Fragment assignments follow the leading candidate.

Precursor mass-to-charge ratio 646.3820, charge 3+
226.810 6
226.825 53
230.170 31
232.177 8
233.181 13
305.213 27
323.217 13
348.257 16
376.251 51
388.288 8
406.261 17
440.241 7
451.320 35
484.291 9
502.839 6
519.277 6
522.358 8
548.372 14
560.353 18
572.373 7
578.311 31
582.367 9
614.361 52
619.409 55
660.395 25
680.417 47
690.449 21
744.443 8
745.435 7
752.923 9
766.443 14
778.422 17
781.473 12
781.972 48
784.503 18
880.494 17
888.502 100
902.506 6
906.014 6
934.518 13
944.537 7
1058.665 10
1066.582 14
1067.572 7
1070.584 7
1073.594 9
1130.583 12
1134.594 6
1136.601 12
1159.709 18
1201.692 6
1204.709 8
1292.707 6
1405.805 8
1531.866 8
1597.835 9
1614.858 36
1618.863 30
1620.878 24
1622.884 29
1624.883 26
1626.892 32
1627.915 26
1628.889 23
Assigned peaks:
y10²⁺	680.417
y1	451.320
b3	578.311
tag ion	305.213
y4-NH3	784.503
y8	1159.709
b1	406.261
b5	778.422
y12²⁺	766.443
y2	548.372
y3²⁺	323.217
b9	1136.601
y7	1058.665
y12	1531.866
b10	1292.707
Best match: (tmtpro)-TGDTVTGTVRPPK(tmtpro), secure, 99%
Modified residues: a TMTpro tag on the N-terminus and a TMTpro tag on K13
Formula: C72[13C]14H147N19[15N]4O26
Precursor mass error: +0.2 ppm
Explained intensity: 23%
Bonds covered: 8 of 12
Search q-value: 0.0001
Organism: Bdellovibrio bacteriovorus
Neutral mass: 1936.124 Da
Stretches of unproven order: G2-D3, T4-V5, G7-V9

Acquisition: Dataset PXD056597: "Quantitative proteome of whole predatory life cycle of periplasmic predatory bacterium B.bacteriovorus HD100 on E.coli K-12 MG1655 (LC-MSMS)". Species of origin: Bdellovibrio bacteriovorus HD100. Recorded for this sample: strain: HD100 and K-12 MG1655; material: cell pellet; genotype: wild type; medium: Ca/HEPES buffer. The proteins had been digested by trypsin. Instrument for these spectra: Orbitrap Fusion Lumos.